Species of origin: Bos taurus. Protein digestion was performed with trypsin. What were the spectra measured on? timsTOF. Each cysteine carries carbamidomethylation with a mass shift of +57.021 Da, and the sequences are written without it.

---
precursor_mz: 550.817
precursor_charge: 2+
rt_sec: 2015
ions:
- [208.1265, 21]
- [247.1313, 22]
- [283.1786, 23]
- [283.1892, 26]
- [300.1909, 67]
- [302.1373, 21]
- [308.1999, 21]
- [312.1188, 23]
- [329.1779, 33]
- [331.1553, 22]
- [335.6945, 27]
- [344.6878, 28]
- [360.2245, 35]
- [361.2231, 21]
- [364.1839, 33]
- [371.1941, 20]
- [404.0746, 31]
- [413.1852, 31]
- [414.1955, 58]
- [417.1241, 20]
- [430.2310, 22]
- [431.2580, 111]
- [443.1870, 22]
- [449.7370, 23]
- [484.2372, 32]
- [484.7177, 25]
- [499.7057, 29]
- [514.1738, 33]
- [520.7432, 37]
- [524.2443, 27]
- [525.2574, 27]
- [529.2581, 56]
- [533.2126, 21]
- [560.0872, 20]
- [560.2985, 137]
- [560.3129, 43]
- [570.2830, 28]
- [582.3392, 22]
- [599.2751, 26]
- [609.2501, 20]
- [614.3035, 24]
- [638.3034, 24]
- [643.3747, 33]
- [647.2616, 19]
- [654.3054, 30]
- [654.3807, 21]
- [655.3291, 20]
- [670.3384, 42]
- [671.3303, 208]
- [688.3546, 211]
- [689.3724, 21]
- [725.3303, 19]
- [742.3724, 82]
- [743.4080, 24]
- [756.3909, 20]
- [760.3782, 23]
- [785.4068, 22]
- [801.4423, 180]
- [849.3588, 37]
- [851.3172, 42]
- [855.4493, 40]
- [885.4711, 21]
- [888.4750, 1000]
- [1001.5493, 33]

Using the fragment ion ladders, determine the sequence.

A precursor at m/z 550.817 with charge 2+ means a neutral mass of 1099.619 Da.

Start at 19.018 (water plus a proton) and follow the y series from the C-terminus:
y? 360.2245: +341.2067 = a stretch that the mass alone does not identify
y? 431.2580: +71.0335 = A
y? 560.2985: +129.0405 = E
y? 688.3546: +128.0561 = Q
y? 801.4423: +113.0877 = L/I
y? 888.4750: +87.0327 = S
y? 1001.5493: +113.0743 = L/I
Spacing between the final y ion and MH+: 99.08 = V

We read the b series from the N-terminus, starting from a proton (1.007):
b? 300.1909: +299.1836 = a stretch that the mass alone does not identify
b? 855.4493: +555.2584 = a stretch that the mass alone does not identify
Difference between MH+ less water and the last b ion: 227.17 = a gap that fits K + V (order open)

Between the cleavages of b 855.4493 and y 360.2245, by the precursor mass: 114.04 = N

Reading, N- to C-terminus: VLSLQEAN[227.17 Da] (unresolved stretches are given as masses). Read L as L or I.

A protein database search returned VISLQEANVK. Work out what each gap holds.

227.17 = VK (calculated 227.163)
The whole peptide comes to 1099.624 Da, against 1099.619 measured.

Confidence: 99%
Annotated peaks: y3 (360.22), y4 (431.26), y5 (560.30), y6 (688.35), y6^2 (344.69), y7 (801.44), y8 (888.48), y9 (1001.55), b3 (300.19), b8 (855.45), y6-H2O (670.34), y6-NH3 (671.33), internal SLQ (329.18), internal EANV (414.20), internal QEAN (443.19)